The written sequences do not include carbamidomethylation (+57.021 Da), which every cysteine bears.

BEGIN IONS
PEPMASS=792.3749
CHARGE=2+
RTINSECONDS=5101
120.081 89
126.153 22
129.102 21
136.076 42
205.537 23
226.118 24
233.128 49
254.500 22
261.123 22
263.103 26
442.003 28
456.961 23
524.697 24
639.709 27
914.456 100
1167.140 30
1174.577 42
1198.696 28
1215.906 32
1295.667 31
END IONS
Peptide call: FDFPYPSTEQPQK
Estimated confidence: high, 90%
Other possibilities: none close
PTMs: none; Chemical formula: C74H102N16O23; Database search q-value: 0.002; Protein's organism: Sparus aurata
Fragment annotation: 120.08: imm. F; 129.10: y1-18; 136.08: imm. Y; 226.12: int(QP); 233.13: int(PY-28); 261.12: int(PY); 263.10: b2; 914.46: y8; 1174.58: y10

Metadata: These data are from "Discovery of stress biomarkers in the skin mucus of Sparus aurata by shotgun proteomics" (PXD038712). The analysed material came from Sparus aurata. Sample details: material: skin mucus; treatment: hypoxia. Cleaved with trypsin. The mass spectrometer was Q Exactive.